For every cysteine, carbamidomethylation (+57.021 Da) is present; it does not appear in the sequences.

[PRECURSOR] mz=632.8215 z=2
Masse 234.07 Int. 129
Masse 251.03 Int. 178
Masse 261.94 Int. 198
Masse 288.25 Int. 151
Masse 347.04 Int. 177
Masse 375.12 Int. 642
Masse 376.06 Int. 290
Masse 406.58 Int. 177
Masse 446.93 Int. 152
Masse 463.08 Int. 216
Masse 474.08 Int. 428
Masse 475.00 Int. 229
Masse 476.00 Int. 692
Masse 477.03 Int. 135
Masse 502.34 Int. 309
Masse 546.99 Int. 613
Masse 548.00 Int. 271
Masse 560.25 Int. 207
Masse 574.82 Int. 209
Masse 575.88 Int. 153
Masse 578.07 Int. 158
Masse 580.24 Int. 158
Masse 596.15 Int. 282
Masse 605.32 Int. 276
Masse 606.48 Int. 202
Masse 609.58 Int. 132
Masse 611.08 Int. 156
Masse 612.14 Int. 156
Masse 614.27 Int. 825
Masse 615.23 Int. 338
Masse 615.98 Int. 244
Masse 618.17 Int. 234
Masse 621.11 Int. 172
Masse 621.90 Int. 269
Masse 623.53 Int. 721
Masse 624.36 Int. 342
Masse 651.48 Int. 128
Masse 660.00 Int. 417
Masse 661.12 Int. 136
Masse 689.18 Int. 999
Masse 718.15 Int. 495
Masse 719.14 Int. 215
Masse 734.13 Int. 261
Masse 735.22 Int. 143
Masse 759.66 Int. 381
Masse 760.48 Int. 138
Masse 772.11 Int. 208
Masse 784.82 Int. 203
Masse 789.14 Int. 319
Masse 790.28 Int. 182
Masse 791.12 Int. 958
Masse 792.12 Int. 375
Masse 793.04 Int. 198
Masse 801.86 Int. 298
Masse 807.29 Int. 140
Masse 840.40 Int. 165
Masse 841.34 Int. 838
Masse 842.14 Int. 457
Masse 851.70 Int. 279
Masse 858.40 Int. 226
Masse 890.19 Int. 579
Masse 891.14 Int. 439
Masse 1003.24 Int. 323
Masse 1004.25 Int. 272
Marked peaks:
* 476.00 = y4
* 546.99 = y5 +A
* 660.00 = y6 +L
* 791.12 = y7 +M
* 890.19 = y8 +V
* 1003.24 = y9 +L
* 502.34 = y9++
* 261.94 = b2 +NF
* 375.12 = b3 +L
* 474.08 = b4 +V
* 718.15 = b6 +ML
* 789.14 = b7 +A
* 772.11 = b7-NH3
* 347.04 = a3 or y3
* 623.53 = precursor-H2O++
* 477.03 = y4 isotope
* 548.00 = y5 isotope
* 661.12 = y6 isotope
* 719.14 = b6 isotope
* 790.28 = b7 isotope
* 792.12 = y7 isotope
Sequence: NFLVMLAEN(deam)GR
Estimated probability: 90%
Modifications: deamidation on N9
Molecular formula: C55H89N15O17S
Theoretical neutral mass: 1263.6282 Da
Explained intensity: 42%
Order not fixed by the main ion series: N1-F2, E8-R11

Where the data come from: Proteolysis was carried out with trypsin. Peptides were fragmented with CID. Expect fragment mass errors of up to 0.5 m/z.